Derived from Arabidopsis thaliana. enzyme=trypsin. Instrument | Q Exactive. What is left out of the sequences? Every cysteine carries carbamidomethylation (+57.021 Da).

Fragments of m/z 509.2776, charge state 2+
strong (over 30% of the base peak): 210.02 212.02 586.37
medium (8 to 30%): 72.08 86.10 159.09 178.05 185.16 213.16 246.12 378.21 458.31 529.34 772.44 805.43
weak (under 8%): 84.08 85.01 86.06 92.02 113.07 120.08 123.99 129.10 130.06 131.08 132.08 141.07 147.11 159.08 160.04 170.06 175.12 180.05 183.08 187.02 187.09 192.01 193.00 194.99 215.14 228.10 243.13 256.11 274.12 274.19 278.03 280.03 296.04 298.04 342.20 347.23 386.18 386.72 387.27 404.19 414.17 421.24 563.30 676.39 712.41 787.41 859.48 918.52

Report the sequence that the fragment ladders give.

The precursor's neutral mass is 1016.541 Da, given m/z 509.2776 and charge 2+.

In the y series, reading runs from the C-terminus and begins at water plus a proton (19.018):
y1 175.12: +156.10 = R
y2 274.19: +99.07 = V
y3 387.27: +113.08 = L/I
y4 458.31: +71.04 = A
y5 529.34: +71.03 = A
y6 586.37: +57.03 = G
y7 772.44: +186.07 = W
y8 859.48: +87.04 = S
Final y -> MH+: 158.07 = a mass that would fit A + S, or G + T

Result: [gap 158.07]SWGAALVR, incomplete where a mass is shown. L = Leu or Ile.

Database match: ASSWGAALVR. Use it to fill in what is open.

- AS: calculated 158.069, observed 158.07
Its calculated mass is 1016.540 Da, and the precursor gives 1016.541.

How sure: 99%
Fragment ions: 175.12 (y1), 274.19 (y2), 387.27 (y3), 458.31 (y4), 529.34 (y5), 586.37 (y6), 772.44 (y7), 386.72 (y7 2+), 859.48 (y8), 159.08 (b2), 378.21 (y7-NH3 2+), 421.24 (y8-H2O 2+), 141.07 (b2-H2O), 228.10 (b3-H2O), 414.17 (b4-H2O), 131.08 (a2), 386.18 (internal WGAA), 72.08 (imm V), 86.10 (imm L/I), 159.09 (imm W)